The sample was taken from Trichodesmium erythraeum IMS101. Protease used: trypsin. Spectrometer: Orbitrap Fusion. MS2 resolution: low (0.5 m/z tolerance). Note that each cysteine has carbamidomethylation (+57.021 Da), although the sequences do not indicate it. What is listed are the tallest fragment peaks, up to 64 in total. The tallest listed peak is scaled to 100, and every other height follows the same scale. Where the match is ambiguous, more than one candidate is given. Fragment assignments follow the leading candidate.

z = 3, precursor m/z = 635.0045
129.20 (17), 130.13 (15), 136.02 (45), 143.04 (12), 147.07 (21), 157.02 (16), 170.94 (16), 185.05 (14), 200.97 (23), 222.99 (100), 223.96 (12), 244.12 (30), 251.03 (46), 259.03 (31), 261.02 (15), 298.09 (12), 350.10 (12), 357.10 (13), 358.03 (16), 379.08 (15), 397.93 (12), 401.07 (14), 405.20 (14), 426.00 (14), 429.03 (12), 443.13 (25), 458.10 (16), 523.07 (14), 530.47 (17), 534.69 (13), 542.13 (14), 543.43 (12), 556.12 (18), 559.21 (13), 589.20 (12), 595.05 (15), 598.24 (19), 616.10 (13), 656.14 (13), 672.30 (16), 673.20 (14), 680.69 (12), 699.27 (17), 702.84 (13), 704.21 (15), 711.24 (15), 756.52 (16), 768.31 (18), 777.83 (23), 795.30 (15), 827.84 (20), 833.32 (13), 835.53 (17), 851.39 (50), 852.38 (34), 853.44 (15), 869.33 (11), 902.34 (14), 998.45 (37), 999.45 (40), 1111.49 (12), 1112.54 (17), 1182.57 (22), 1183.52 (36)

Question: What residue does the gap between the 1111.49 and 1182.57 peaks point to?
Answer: Spacing 71.08 -> alanine (A), residue mass 71.04.

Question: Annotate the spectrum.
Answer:
136.02	imm. Y
147.07	y1
222.99	a2
244.12	y2
251.03	b2
350.10	b3
556.12	y9++
598.24	y5
777.83	y13++
851.39	y7
852.38	y7 isotope
998.45	y8
1111.49	y9
1182.57	y10

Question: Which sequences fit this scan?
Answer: SYVEELAIFPRPQEPK
Chance of being right: 0.99

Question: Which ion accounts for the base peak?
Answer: The ion a2 accounts for m/z 222.99: the first 2 residues (SY), charge 1+, minus CO.

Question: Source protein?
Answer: Glycosyl transferase, group 1 (Tery_0146, Q11A33), residues 56 to 71.

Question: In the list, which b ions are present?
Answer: b2 and b3.